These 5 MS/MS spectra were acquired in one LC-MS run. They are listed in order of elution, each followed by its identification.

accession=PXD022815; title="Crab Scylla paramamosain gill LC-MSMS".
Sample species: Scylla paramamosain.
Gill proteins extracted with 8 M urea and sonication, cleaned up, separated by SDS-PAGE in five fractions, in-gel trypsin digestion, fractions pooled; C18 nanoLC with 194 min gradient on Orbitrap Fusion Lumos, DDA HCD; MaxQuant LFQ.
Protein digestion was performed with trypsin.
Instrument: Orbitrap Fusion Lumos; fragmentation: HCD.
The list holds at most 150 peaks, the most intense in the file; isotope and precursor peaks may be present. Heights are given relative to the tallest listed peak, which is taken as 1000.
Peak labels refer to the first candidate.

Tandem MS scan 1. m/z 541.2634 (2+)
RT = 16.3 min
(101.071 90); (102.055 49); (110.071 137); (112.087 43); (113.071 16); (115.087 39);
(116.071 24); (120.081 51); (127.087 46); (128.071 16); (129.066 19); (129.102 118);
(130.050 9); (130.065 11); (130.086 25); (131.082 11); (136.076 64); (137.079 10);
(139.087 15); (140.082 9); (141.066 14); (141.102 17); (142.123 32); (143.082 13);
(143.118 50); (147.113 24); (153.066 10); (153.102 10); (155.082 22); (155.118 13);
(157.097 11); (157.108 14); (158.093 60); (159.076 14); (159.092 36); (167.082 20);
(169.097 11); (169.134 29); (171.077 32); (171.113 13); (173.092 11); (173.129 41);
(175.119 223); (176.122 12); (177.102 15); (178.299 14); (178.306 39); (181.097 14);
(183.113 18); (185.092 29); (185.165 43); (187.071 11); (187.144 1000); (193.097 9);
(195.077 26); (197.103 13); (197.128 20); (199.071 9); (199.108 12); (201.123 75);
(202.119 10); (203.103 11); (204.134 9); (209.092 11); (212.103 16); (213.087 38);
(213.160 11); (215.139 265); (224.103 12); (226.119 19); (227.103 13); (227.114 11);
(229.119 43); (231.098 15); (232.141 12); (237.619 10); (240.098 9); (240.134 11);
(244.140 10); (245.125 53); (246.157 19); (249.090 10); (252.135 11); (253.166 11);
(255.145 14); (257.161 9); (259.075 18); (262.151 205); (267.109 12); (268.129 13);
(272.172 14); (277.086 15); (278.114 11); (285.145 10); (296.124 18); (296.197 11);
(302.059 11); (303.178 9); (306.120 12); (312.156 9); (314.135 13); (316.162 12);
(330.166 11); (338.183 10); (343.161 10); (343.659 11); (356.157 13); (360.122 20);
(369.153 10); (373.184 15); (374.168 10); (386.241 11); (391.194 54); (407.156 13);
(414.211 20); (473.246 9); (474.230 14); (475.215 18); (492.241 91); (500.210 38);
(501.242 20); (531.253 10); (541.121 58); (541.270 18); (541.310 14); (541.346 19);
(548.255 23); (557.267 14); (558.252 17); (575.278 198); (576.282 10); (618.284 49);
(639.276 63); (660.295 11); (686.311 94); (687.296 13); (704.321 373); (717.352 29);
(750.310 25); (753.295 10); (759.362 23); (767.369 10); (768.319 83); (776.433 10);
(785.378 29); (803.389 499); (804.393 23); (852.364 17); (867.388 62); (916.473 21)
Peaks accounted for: 175.119 [y1 +R], 262.151 [y2 +S], 391.194 [y3 +E], 492.241 [y4 +T], 639.276 [y5 +M[Oxidation]], 768.319 [y6 +E], 867.388 [y7 +V], 215.139 [b2 +TL], 157.108 [y1-H2O], 158.093 [y1-NH3], 244.140 [y2-H2O], 245.125 [y2-NH3], 373.184 [y3-H2O], 374.168 [y3-NH3], 474.230 [y4-H2O], 475.215 [y4-NH3], 237.619 [y4-H2O++], 575.278 [y5-CH4SO], 704.321 [y6-CH4SO], 750.310 [y6-H2O], 803.389 [y7-CH4SO], 916.473 [y8-CH4SO], 197.128 [b2-H2O], 296.197 [b3-H2O], 187.144 [a2], 185.165 [int(LV-CO)], 201.123 [int(VE-CO)], 203.103 [int(TE-CO)], 213.087 [int(TE-H2O)], 213.160 [int(LV)], 229.119 [int(VE)], 231.098 [int(TE)], 249.090 [int(M[Oxidation]T)], 259.075 [int(EM[Oxidation]-H2O)], 277.086 [int(EM[Oxidation])], 102.055 [immonium E], 112.087 [immonium R-NH3], 176.122 [y1 iso1], 576.282 [y5-CH4SO iso1], 804.393 [y7-CH4SO iso1]
Potential peptides:
  TLVEM[Oxidation]TESR: almost certain

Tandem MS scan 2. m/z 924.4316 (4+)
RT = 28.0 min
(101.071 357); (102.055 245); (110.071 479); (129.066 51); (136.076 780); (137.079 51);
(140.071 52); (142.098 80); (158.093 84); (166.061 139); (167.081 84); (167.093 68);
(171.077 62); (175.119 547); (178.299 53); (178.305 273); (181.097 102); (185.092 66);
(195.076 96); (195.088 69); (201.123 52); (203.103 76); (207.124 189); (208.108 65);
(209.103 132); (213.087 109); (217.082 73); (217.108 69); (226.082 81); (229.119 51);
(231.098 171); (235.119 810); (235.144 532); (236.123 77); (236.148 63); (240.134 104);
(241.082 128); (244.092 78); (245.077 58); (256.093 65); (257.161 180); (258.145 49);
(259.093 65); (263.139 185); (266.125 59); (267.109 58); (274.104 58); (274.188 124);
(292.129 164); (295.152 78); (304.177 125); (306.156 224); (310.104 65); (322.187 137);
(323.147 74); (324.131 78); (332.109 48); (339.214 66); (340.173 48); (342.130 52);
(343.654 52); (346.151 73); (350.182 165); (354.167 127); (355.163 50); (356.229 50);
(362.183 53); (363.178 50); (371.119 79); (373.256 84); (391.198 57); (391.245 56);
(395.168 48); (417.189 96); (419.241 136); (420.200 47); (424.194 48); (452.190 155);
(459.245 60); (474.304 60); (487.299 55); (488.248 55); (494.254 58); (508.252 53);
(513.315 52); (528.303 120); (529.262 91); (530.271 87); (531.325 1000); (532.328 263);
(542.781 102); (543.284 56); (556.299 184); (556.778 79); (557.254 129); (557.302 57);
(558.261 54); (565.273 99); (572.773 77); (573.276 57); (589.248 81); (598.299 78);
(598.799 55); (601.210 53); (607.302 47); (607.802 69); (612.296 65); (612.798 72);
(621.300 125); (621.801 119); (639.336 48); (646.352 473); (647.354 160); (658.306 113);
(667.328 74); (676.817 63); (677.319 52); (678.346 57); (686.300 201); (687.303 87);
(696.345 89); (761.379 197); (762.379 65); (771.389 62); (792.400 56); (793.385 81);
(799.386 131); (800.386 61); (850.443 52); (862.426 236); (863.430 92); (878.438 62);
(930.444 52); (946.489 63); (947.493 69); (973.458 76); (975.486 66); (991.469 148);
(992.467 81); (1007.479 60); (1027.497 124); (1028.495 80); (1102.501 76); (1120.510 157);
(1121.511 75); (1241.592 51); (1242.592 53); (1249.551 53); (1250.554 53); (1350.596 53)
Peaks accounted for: 175.119 [y1 +R], 274.188 [y2 +V], 373.256 [y3 +V], 474.304 [y4 +T], 531.325 [y5 +G], 646.352 [y6 +D], 761.379 [y7 +D], 862.426 [y8 +T], 991.469 [y9 +E], 1120.510 [y10 +E], 1249.551 [y11 +E], 1350.596 [y12 +T], 263.139 [b2 +VY], 391.198 [b3 +Q], 488.248 [b4 +P], 696.345 [b6 +HA], 946.489 [b8 +LH], 158.093 [y1-NH3], 257.161 [y2-NH3], 356.229 [y3-NH3], 513.315 [y5-H2O], 973.458 [y9-H2O], 1102.501 [y10-H2O], 607.302 [b5-H2O], 792.400 [b7-NH3], 235.144 [a2], 129.066 [int(GA)], 167.093 [int(HG-CO)], 195.088 [int(HG)], 201.123 [int(TV)], 203.103 [int(ET-CO)], 207.124 [int(PH-CO)], 209.103 [int(HA)], 213.087 [int(ET-H2O)], 217.082 [int(TD)], 226.082 [int(EN-H2O)], 229.119 [int(LD)], 231.098 [int(ET)], 235.119 [int(PH)], 240.134 [int(GTV-H2O)], 241.082 [int(EE-H2O)], 244.092 [int(EN)], 245.077 [int(DE)], 256.093 [int(DGT-H2O)], 258.145 [int(GTV)], 259.093 [int(EE)], 266.125 [int(HGA)], 267.109 [int(HE)], 274.104 [int(DGT)], 292.129 [int(YQ)], 306.156 [int(PHA)], 322.187 [int(HAL)], 323.147 [int(HGAG)], 324.131 [int(GHE)], 332.109 [int(TDD)], 363.178 [int(QPH)], 395.168 [int(AGHE)], 419.241 [int(PHAL)], 420.200 [int(PHGAG)], 459.245 [int(HALH)], 556.299 [int(PHALH)], 557.254 [int(PHGAGH)], 101.071 [immonium Q], 102.055 [immonium E], 110.071 [immonium H], 136.076 [immonium Y], 137.079 [immonium Y iso1], 236.123 [int(PH) iso1], 236.148 [a2 iso1], 532.328 [y5 iso1], 557.302 [int(PHALH) iso1], 558.261 [int(PHGAGH) iso1], 647.354 [y6 iso1], 762.379 [y7 iso1], 863.430 [y8 iso1], 947.493 [b8 iso1], 992.467 [y9 iso1], 1121.511 [y10 iso1], 1250.554 [y11 iso1]
Potential peptides:
  VYQPHALHPHGAGHEILDENETEEETDDGTVVR: highly likely

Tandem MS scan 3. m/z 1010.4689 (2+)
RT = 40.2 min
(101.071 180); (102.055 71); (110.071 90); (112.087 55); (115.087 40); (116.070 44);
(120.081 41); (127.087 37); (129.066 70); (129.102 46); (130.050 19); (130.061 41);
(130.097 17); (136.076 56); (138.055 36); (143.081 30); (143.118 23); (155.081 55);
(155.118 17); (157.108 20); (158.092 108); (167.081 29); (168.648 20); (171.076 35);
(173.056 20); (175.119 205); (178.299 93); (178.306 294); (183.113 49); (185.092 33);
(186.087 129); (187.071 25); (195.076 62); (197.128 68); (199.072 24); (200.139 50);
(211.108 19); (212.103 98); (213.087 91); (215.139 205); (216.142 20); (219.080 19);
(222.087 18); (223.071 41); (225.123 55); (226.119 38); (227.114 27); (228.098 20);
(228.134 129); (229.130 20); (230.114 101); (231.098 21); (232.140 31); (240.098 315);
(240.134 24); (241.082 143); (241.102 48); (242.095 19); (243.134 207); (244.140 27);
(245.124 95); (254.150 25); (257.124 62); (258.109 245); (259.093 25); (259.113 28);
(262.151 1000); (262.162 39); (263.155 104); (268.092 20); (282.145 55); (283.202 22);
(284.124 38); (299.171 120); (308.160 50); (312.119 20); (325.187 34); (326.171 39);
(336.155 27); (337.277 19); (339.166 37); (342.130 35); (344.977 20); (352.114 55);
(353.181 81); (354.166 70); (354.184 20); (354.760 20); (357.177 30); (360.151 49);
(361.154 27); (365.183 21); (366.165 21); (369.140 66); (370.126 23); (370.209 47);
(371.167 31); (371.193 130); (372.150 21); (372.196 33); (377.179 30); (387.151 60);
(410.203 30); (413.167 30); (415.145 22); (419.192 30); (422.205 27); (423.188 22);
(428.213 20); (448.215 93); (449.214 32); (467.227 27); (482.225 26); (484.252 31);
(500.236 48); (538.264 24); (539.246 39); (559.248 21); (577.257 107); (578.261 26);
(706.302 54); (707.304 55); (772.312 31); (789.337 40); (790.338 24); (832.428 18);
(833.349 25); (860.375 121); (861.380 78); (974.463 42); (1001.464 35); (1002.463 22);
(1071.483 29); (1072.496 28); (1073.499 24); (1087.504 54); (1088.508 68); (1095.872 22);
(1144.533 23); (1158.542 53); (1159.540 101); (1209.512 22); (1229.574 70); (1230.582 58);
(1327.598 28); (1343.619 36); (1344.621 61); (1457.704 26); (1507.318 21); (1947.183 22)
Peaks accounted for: 175.119 [y1 +R], 262.151 [y2 +S], 377.179 [y3 +D], 448.215 [y4 +A], 577.257 [y5 +E], 706.302 [y6 +E], 243.134 [b2 +LE], 371.193 [b3 +Q], 500.236 [b4 +E], 157.108 [y1-H2O], 158.092 [y1-NH3], 244.140 [y2-H2O], 245.124 [y2-NH3], 360.151 [y3-NH3], 559.248 [y5-H2O], 789.337 [y7-CH4SO], 860.375 [y8-CH4SO], 1087.504 [y10-CH4SO], 1158.542 [y11-CH4SO], 1229.574 [y12-CH4SO], 1343.619 [y13-CH4SO], 225.123 [b2-H2O], 353.181 [b3-H2O], 354.166 [b3-NH3], 482.225 [b4-H2O], 215.139 [a2], 1001.464 [precursor-H2O++], 257.124 [int(NAA)], 299.171 [int(LNA)], 339.166 [int(ELN-H2O)], 357.177 [int(ELN)], 369.140 [int(EQE-H2O)], 370.209 [int(LNAA)], 371.167 [int(NAAN)], 387.151 [int(EQE)], 428.213 [int(ELNA)], 101.071 [immonium Q], 102.055 [immonium E], 112.087 [immonium R-NH3], 216.142 [a2 iso1], 263.155 [y2 iso1], 354.184 [b3-H2O iso1], 372.196 [b3 iso1], 449.214 [y4 iso1], 578.261 [y5 iso1], 790.338 [y7-CH4SO iso1], 861.380 [y8-CH4SO iso1], 1088.508 [y10-CH4SO iso1], 1230.582 [y12-CH4SO iso1]
Potential peptides:
  LEQELNAANIAM[Oxidation]EEADSR: almost certain

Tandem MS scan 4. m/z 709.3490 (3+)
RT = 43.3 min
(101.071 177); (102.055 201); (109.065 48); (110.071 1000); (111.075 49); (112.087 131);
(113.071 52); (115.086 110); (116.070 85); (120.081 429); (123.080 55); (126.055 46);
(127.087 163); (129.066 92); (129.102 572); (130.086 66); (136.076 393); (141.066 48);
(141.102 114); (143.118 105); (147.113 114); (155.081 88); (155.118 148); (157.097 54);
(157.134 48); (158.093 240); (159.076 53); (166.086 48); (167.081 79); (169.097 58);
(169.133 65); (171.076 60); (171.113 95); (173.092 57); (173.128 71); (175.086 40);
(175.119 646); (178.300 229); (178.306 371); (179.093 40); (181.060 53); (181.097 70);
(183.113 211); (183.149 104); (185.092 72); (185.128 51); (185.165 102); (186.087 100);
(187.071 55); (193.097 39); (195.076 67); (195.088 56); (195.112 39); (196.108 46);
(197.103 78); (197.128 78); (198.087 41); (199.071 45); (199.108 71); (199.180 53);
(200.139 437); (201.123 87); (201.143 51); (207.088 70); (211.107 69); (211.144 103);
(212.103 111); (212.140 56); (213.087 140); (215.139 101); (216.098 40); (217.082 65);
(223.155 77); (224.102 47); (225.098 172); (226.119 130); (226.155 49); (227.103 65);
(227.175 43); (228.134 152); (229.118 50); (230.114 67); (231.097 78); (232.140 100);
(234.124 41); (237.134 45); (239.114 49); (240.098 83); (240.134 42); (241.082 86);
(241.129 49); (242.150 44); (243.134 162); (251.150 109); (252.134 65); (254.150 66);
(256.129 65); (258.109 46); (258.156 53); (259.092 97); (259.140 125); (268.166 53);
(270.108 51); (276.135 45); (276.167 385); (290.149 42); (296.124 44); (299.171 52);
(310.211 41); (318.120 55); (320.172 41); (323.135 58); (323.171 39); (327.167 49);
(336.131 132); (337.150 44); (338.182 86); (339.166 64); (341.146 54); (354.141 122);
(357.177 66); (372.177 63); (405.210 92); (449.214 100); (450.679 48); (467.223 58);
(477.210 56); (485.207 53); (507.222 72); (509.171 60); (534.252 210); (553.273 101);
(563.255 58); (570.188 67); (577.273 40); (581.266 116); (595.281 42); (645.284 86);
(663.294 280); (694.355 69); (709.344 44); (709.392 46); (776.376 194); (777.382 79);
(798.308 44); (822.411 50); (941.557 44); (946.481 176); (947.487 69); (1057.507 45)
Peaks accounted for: 175.119 [y1 +R], 276.167 [y2 +T], 405.210 [y3 +E], 534.252 [y4 +E], 663.294 [y5 +E], 776.376 [y6 +L], 946.481 [y8 +GL], 228.134 [b2 +NL], 357.177 [b3 +E], 581.266 [b5 +SH], 694.355 [b6 +L], 822.411 [b7 +Q], 158.093 [y1-NH3], 258.156 [y2-H2O], 259.140 [y2-NH3], 645.284 [y5-H2O], 1057.507 [y9-NH3], 211.107 [b2-NH3], 339.166 [b3-H2O], 563.255 [b5-H2O], 467.223 [b8-H2O++], 200.139 [a2], 553.273 [a5], 299.171 [int(QGL)], 320.172 [int(SHL-H2O)], 336.131 [int(ESH-H2O)], 338.182 [int(SHL)], 354.141 [int(ESH)], 372.177 [int(LEE)], 101.071 [immonium Q], 102.055 [immonium E], 110.071 [immonium H], 112.087 [immonium R-NH3], 111.075 [immonium H iso1], 201.143 [a2 iso1], 777.382 [y6 iso1], 947.487 [y8 iso1]
Potential peptides:
  NLESHLQETQGLLEEETR: almost certain

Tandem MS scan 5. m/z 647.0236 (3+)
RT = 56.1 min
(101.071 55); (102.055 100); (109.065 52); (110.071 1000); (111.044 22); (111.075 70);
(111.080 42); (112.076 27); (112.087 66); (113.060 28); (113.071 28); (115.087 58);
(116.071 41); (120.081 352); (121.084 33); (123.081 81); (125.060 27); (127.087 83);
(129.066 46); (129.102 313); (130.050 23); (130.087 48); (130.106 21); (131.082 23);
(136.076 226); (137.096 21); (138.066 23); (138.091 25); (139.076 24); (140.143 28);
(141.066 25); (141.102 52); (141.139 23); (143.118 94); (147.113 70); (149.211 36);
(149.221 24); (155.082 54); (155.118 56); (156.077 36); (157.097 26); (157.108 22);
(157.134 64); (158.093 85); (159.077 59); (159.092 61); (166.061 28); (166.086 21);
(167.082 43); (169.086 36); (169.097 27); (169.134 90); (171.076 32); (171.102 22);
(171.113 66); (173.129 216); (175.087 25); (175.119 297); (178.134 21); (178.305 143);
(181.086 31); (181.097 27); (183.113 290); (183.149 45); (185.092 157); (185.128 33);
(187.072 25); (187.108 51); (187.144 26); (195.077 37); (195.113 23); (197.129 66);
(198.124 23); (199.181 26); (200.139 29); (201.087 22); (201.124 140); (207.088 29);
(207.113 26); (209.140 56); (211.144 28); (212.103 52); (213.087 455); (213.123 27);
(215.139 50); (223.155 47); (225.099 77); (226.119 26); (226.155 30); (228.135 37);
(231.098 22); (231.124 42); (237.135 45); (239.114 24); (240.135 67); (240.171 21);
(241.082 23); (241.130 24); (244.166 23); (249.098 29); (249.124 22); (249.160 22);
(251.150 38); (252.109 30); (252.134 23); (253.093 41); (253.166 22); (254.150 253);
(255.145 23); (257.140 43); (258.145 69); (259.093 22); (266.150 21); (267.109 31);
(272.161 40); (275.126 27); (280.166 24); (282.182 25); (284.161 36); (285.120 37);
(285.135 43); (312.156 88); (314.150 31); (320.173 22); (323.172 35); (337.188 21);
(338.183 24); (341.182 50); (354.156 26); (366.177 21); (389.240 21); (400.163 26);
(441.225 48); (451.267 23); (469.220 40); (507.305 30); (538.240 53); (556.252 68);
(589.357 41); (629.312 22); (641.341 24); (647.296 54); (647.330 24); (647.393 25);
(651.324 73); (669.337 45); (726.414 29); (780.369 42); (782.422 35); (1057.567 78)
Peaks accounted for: 147.113 [y1 +K], 389.240 [y3 +IE], 589.357 [y5 +SL], 726.414 [y6 +H], 1057.567 [y9 +PSF], 201.124 [b2 +LS], 272.161 [b3 +A], 129.102 [y1-H2O], 130.087 [y1-NH3], 258.145 [y2-H2O], 183.113 [b2-H2O], 254.150 [b3-H2O], 173.129 [a2], 244.166 [a3], 266.150 [int(VPS-H2O)], 284.161 [int(VPS)], 312.156 [int(VPD)], 320.173 [int(HSL-H2O)], 338.183 [int(HSL)], 451.267 [int(HSLI)], 469.220 [int(PSFH)], 556.252 [int(PSFHS)], 669.337 [int(PSFHSL)], 102.055 [immonium E], 110.071 [immonium H], 120.081 [immonium F], 111.075 [immonium H iso1], 121.084 [immonium F iso1], 130.106 [y1-H2O iso1]
Potential peptides:
  LSAVTVPDVPSFHSLIEK: highly likely